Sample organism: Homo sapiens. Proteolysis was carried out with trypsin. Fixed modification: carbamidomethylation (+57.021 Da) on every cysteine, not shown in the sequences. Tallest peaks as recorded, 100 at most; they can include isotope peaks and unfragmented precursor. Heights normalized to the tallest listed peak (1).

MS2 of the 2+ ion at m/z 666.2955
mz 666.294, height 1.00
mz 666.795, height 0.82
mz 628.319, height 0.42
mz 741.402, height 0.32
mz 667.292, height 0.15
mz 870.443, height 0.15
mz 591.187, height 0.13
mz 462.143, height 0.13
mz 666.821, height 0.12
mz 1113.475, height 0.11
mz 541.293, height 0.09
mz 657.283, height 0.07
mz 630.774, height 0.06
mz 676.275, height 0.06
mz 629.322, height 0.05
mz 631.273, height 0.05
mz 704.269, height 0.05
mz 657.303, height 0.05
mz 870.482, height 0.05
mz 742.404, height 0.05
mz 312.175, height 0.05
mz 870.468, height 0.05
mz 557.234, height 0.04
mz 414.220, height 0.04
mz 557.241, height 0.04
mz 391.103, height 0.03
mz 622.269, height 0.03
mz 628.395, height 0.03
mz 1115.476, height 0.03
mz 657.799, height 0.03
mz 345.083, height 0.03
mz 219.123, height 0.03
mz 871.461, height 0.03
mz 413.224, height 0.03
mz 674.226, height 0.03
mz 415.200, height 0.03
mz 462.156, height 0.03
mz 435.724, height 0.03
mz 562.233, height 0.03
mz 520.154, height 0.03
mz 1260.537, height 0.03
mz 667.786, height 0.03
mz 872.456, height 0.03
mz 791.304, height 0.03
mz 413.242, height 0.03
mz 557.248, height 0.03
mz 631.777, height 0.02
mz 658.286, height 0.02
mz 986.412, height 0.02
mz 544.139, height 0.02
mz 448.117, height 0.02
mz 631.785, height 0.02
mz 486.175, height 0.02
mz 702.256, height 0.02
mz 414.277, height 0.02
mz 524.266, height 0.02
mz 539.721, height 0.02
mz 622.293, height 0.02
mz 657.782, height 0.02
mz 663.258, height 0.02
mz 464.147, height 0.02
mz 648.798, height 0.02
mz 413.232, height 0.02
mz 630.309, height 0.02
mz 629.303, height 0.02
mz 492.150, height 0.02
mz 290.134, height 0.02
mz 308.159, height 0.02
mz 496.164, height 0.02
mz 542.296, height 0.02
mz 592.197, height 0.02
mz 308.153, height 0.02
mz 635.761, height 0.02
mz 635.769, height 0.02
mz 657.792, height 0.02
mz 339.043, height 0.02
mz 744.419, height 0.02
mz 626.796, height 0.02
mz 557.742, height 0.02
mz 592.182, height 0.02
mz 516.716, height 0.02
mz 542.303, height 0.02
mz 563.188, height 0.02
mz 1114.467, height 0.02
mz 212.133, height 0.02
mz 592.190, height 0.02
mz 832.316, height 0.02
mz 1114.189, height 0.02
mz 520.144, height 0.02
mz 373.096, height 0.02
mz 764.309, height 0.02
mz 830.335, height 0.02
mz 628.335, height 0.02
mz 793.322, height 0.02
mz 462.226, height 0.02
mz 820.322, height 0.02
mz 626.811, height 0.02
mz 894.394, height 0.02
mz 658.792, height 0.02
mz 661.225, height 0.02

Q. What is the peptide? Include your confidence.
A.
- AFY(ph)ELSQTHR (very high, 99%)

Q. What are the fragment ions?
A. 312.18 = y2, 413.22 = y3, 628.32 = y5, 741.40 = y6, 870.44 = y7, 435.72 = y7^2+, 1113.48 = y8, 557.24 = y8^2+, 1260.54 = y9, 630.77 = y9^2+, 462.14 = b3, 591.19 = b4, 704.27 = b5, 791.30 = b6, 622.27 = y9-17^2+, 563.19 = a4, 676.28 = a5, 657.28 = p-18^2+, 666.29 = p^2+, 391.10 = internal FY(ph), 557.74 = y8^2+ 13C, 592.19 = b4 13C, 631.27 = y9^2+ 13C, 631.78 = y9^2+ 13C2, 657.78 = p-18^2+ 13C, 658.29 = p-18^2+ 13C2, 658.79 = p-18^2+ 13C3, 666.80 = p^2+ 13C, 667.29 = p^2+ 13C2, 742.40 = y6 13C

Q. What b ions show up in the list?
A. b3, b4, b5 and b6.